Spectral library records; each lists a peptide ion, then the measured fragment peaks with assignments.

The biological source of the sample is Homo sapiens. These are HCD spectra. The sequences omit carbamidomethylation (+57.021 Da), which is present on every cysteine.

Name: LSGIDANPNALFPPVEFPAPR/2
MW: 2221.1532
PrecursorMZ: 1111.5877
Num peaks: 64
120.081 4 imm F
143.118 5
169.097 4 internal PA
175.119 7 y1
183.113 5 b2-H2O
185.127 8 internal AL
187.071 4 internal DA
201.123 5 b2
212.103 10 internal NP
228.134 3
240.134 9 b3-H2O
242.149 3
255.145 6 y2-NH3
258.144 7 b3
272.171 5 y2
283.140 17 internal ANP
286.139 5 internal GID
299.171 3 internal NAL
301.114 6 internal DAN
343.235 7
355.160 5
368.230 4
369.176 4
373.171 6 internal SGID
396.225 8 internal PNAL
414.198 3 internal IDAN
423.227 7 internal PPVE
425.183 4
426.196 6
440.259 17 y4
444.208 5
453.237 4
468.244 4 b5-H2O
524.275 5
539.280 4 b6-H2O
540.231 3
541.224 6
543.294 4 internal PNALF
557.293 4 b6
558.243 4
570.294 8 internal PPVEF
587.329 24 y5
626.311 5
636.293 3
654.307 6 b7-NH3
671.335 6 b7
716.372 6 y6
801.375 4
809.386 7
886.543 5
912.493 9 y8
936.438 3 b10-NH3
992.521 8 y9-NH3
1009.545 100 y9
1156.613 31 y10
1249.584 3
1259.597 8
1269.699 14 y11
1340.737 7 y12
1341.737 7 y12 M+1
1454.781 4 y13
1455.779 4 y13 M+1
1551.830 34 y14
1665.871 4 y15
Estimated confidence: confident, 98%

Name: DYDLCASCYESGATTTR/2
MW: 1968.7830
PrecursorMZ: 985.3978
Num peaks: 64
129.055 2
129.102 8
131.070 6
131.117 5
133.043 13 imm C(cam)
136.075 13 imm Y
149.080 3
175.119 15 y1
201.122 7 internal DL-CO
204.080 6 internal CA-CO
229.118 6 internal DL
230.113 2 internal GAT
232.075 9 internal CA
251.102 44 a2
254.148 2
257.095 2
274.121 9 internal LC
276.166 7 y2
279.097 46 b2
298.139 6
319.106 5 internal CAS
322.138 6
347.102 6
376.112 3 b3-H2O
377.214 11 y3
387.186 2
389.146 10 internal DLC
394.123 100 b3
453.143 2 internal CYE
459.267 3
460.186 3 internal DLCA
478.261 17 y4
507.208 14 b4
508.205 3
534.182 5
549.297 8 y5
554.155 6
576.217 2
606.318 18 y6
636.843 3
649.222 2 b5-H2O
667.235 8 b5
671.347 5
672.883 5
673.371 2
693.351 37 y7
738.276 3 b6
804.382 5 y8-H2O
822.393 25 y8
921.414 17
955.031 2
987.469 7
1145.491 27 y10
1214.496 3
1232.517 64 y11
1232.798 3
1285.542 2 y12-H2O
1286.529 2 y12-NH3
1303.254 2
1303.555 41 y12
1344.751 9
1463.585 33 y13
1465.566 11
1576.656 2 y14
Estimated confidence: confident, 99%

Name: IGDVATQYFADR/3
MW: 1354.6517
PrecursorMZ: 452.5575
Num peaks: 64
101.071 28 imm Q
110.071 16
112.087 5 imm R-NH3
115.087 5
116.070 5
119.049 5
120.081 73 imm F
129.066 10
129.102 13
130.086 7
133.060 5
133.086 12
136.075 100 imm Y
143.118 7 a2
147.112 11
155.081 6 internal AT-H2O
157.133 5
158.092 11 y1-NH3
159.112 5
171.112 15 b2
173.092 5 internal AT
173.128 9
175.119 73 y1
185.129 5
185.164 4
187.107 11
197.128 5
201.123 14
212.102 9 internal TQ-H2O
219.113 5 internal FA
229.116 4
230.113 9 internal TQ
244.129 4
247.107 6
254.149 5
270.144 15
272.123 18 internal GDV
273.119 12 y2-NH3
283.143 16 internal YF-CO
286.139 30 b3
290.145 10 y2
311.138 5 internal YF
337.094 8
343.160 17 internal GDVA
344.157 11 y3-NH3
347.305 7
355.106 22
357.103 16
357.174 5
357.212 15 a4
361.182 51 y3
385.207 11 b4
391.183 5 y6-H2O^2+
426.198 8
428.250 5 a5
456.245 9 b5
491.222 5 y4-NH3
508.250 71 y4
539.280 6 b6-H2O
671.313 59 y5
782.342 13 y6-NH3
799.362 6
799.469 5
971.458 4 y8
Estimated confidence: confident, 99%

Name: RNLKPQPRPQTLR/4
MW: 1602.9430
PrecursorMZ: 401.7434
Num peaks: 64
110.072 12
112.088 8 imm R-NH3
113.072 2
115.087 19
116.071 3
129.103 100
130.087 2
139.087 2
140.082 2
143.082 2
147.113 2
156.077 7
157.109 12 y1-H2O
158.093 6 y1-NH3
167.082 3
175.119 47 y1
183.114 2
183.150 2
187.145 2
194.129 2
195.113 12
198.124 8
200.139 2
201.124 3
209.104 3
211.119 2
212.105 4
212.141 2
223.155 2
226.116 23
227.123 2
237.135 8
242.185 2 internal LK
243.157 5 a2
251.151 3
254.126 13 b2-NH3
254.163 15 internal PR
271.151 37 b2
271.178 2 y2-NH3
288.205 2 y2
339.213 3
356.241 82 a3
358.243 2
366.223 1 b3-H2O
367.212 2 b3-NH3
384.236 40 b3
389.250 3 y3
434.263 19 y7^2+
449.714 3
479.270 2 internal PQPR
495.304 6 b4-NH3
512.332 23 b4
546.820 22 y9^2+
579.329 2
580.310 2
595.374 2
600.308 1
614.363 20 y5
623.365 6
693.406 3 internal PRPQTL
850.495 11 y7-NH3
890.531 2
918.527 2
1243.093 2
Estimated confidence: confident, 99%

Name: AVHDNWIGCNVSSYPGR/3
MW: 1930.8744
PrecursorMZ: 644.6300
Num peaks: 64
101.072 6
102.056 6
110.072 25 imm H
115.087 7
120.081 66
129.102 32
130.065 11
130.086 15
133.043 23 imm C(cam)
136.076 24 imm Y
147.113 19
159.092 10 imm W
165.103 13 y3^2+
175.119 30 y1
186.123 8
201.124 6
210.025 10
212.103 6 b4^2+
218.060 12 internal GC
226.118 8
227.176 7
237.136 6 internal VH
253.093 11 internal HD
267.149 7
269.161 6
275.081 6 internal CN
276.133 6
299.172 13
303.112 21
308.171 8 b3
312.166 29 y3-NH3
325.187 12
329.193 28 y3
332.101 6 internal GCN
348.165 6
367.136 7 internal HDN
412.257 6
416.199 11
423.200 6 b4
487.251 9
491.207 6
491.706 7
492.264 13
520.723 7
521.223 12
537.243 10 b5
571.394 6
579.289 30 y5
598.335 6
646.355 9
666.321 100 y6
685.437 29
695.327 12 a6
711.413 7
723.321 33 b6
765.391 12 y7
796.469 7
809.461 7
836.405 10 b7
858.485 10
879.434 9 y8
893.424 7 b8
1079.466 6 y10-NH3
1096.486 8 y10
Estimated confidence: confident, 99%